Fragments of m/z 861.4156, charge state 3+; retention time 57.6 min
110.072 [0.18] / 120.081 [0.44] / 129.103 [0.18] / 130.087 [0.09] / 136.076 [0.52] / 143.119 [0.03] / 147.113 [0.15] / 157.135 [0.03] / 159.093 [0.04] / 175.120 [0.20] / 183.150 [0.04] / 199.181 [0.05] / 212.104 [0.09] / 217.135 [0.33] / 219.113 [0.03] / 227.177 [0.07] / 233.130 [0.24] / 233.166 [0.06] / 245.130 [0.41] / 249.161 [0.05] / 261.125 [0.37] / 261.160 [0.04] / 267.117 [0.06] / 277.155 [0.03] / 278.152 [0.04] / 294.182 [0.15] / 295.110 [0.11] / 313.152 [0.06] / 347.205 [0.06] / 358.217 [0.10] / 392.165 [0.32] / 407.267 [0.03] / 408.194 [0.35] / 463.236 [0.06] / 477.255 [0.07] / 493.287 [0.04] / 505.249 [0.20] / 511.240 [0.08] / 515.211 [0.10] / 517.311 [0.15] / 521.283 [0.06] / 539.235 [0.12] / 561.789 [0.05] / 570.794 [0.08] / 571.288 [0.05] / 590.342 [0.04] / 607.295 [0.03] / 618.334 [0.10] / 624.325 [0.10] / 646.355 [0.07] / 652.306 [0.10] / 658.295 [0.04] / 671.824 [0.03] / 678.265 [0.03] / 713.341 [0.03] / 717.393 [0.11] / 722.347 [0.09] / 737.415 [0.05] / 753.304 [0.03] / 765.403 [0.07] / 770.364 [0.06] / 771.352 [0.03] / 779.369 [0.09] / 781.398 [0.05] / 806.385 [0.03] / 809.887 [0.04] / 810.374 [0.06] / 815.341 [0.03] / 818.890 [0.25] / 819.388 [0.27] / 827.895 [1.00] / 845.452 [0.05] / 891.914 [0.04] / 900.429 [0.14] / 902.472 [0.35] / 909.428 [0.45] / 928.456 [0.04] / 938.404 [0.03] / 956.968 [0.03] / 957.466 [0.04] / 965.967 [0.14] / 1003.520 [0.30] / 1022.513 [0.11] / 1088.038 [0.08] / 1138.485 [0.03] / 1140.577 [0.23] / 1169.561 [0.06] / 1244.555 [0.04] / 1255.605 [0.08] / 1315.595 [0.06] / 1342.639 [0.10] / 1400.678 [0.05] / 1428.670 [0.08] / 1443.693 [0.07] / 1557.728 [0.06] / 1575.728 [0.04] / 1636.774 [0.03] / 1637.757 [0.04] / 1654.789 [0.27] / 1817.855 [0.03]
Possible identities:
#1 FPYMLLYPNTSDHTGQAEGLTAR	near certain, 99%
Calculated monoisotopic mass: 2581.2271 Da
Mass error: -0.8 ppm
Intensity explained: 82%
Bonds covered: 19 of 22
Neutral mass: 2581.225 Da
Residues whose order the peaks leave open: F1-P2, G19-L20, T21-A22
Matched peaks:
- y1+, 175.120
- y3+, 347.205
- y5+, 517.311
- y6+, 646.355
- y7+, 717.393
- y8+, 845.452
- y9+, 902.472
- y10+, 1003.520
- y11+, 1140.577
- y11++, 570.794
- y12+, 1255.605
- y13+, 1342.639
- y13++, 671.824
- y14+, 1443.693
- y14++, 722.347
- y15+, 1557.728
- y15++, 779.369
- y16+, 1654.789
- y16++, 827.895
- y17+, 1817.855
- y17++, 909.428
- y18++, 965.967
- y19++, 1022.513
- y20++, 1088.038
- y21++, 1169.561
- b2+, 245.130
- b3+, 408.194
- b4+, 539.235
- b6+, 765.403
- y11-H2O++, 561.789
- y14-H2O++, 713.341
- y15-H2O++, 770.364
- y16-H2O+, 1636.774
- y16-NH3+, 1637.757
- y16-H2O++, 818.890
- y16-NH3++, 819.388
- y17-H2O++, 900.429
- y18-H2O++, 956.968
- a2+, 217.135
- a4+, 511.240
- internal LL-CO, 199.181
- internal PN, 212.104
- internal LL, 227.177
- internal PY-CO, 233.130
- internal LY-CO, 249.161
- internal PY, 261.125
- internal YM-CO, 267.117
- internal LY, 277.155
- internal YM, 295.110
- internal PNT, 313.152
- internal MLL, 358.217
- internal PYM, 392.165
- internal PYML, 505.249
- internal PNTSD, 515.211
- internal YMLL, 521.283
- internal PYMLL, 618.334
- internal PYMLLY, 781.398
- imm(H), 110.072
- imm(F), 120.081
- imm(Y), 136.076
- y18-H2O++ 13C, 957.466

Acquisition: Peptides were produced with trypsin as the protease. Fragmentation method: HCD.